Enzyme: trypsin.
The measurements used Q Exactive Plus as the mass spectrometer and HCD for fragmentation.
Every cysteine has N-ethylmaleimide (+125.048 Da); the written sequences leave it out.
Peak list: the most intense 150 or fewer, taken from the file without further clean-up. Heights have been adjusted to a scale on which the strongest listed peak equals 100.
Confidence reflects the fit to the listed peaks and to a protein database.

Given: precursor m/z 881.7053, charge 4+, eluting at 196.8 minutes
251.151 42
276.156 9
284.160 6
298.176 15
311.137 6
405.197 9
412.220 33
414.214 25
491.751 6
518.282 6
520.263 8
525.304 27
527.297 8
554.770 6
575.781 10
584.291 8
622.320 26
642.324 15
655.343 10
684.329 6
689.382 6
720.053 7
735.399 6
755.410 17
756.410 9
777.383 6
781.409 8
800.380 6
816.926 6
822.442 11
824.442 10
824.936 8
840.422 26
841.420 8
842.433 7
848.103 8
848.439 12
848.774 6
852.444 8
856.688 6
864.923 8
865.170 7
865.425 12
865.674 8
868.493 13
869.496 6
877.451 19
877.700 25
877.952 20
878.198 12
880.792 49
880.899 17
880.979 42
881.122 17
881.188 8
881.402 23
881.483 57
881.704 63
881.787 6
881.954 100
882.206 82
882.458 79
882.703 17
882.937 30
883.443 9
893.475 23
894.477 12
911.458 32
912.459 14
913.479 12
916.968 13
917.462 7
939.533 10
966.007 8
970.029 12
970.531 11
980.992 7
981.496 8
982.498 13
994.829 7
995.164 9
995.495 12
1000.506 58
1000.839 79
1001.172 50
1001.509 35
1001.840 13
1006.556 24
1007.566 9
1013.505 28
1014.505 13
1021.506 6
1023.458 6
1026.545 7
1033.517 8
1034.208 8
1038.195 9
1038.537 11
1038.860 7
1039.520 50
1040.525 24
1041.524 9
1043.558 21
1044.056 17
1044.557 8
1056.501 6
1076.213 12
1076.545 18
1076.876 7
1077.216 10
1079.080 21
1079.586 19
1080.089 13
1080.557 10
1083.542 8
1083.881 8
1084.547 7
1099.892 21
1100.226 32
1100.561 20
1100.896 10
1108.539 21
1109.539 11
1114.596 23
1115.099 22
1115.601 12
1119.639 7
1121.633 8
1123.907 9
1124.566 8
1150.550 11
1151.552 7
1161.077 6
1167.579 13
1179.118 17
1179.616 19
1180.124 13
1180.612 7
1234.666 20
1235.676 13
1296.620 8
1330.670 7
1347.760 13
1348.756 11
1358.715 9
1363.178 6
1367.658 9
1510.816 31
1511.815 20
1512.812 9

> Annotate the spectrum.
276.156 → y2 +EK
405.197 → y3 +E
518.282 → y4 +L
655.343 → y5 +H
840.422 → y7 +GQ
911.458 → y8 +A
982.498 → y9 +A
491.751 → y9²⁺
1039.520 → y10 +G
520.263 → y10²⁺
1167.579 → y11 +Q
584.291 → y11²⁺
1296.620 → y12 +E
1367.658 → y13 +A
684.329 → y13²⁺
1083.542 → y20²⁺
1000.506 → y27³⁺
1038.195 → y28³⁺ +L
1076.213 → y29³⁺ +N
1099.892 → y30³⁺ +A
298.176 → b3 +(ac)-LAA
412.220 → b4 +N
525.304 → b5 +L
1358.715 → b12
913.479 → b16²⁺
970.029 → b17²⁺ +L
1043.558 → b18²⁺ +F
1079.080 → b19²⁺ +A
1114.596 → b20²⁺ +A
1179.118 → b21²⁺ +E
848.103 → b23³⁺ +QG
1021.506 → y10-H2O
1150.550 → y11-NH3
575.781 → y11-NH3²⁺
877.451 → p-NH3⁴⁺
881.704 → p⁴⁺
251.151 → internal HL
841.420 → y7 13C
848.439 → b23³⁺ 13C
848.774 → b23³⁺ 13C2
877.700 → p-NH3⁴⁺ 13C
877.952 → p-NH3⁴⁺ 13C2
878.198 → p-NH3⁴⁺ 13C3
881.954 → p⁴⁺ 13C
882.206 → p⁴⁺ 13C2
882.458 → p⁴⁺ 13C3
912.459 → y8 13C
970.531 → b17²⁺ 13C
1000.839 → y27³⁺ 13C
1001.172 → y27³⁺ 13C2
1001.509 → y27³⁺ 13C3
1038.537 → y28³⁺ 13C
1040.525 → y10 13C
1041.524 → y10 13C2
1044.056 → b18²⁺ 13C
1044.557 → b18²⁺ 13C2
1076.545 → y29³⁺ 13C
1076.876 → y29³⁺ 13C2
1077.216 → y29³⁺ 13C3
1079.586 → b19²⁺ 13C
1080.089 → b19²⁺ 13C2
1100.226 → y30³⁺ 13C
1100.561 → y30³⁺ 13C2
1100.896 → y30³⁺ 13C3
1115.099 → b20²⁺ 13C
1115.601 → b20²⁺ 13C2
1151.552 → y11-NH3 13C
1179.616 → b21²⁺ 13C
1180.124 → b21²⁺ 13C2

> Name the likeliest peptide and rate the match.
1) (ac)-LAANLPLNSERHPLQELFAAEQGAAGQHLEEK: 85%
2) something else: 15%

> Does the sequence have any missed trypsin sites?
1 in total, after R11.

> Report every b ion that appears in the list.
b3, b4, b5, b12, b16, b17, b18, b19, b20, b21 and b23.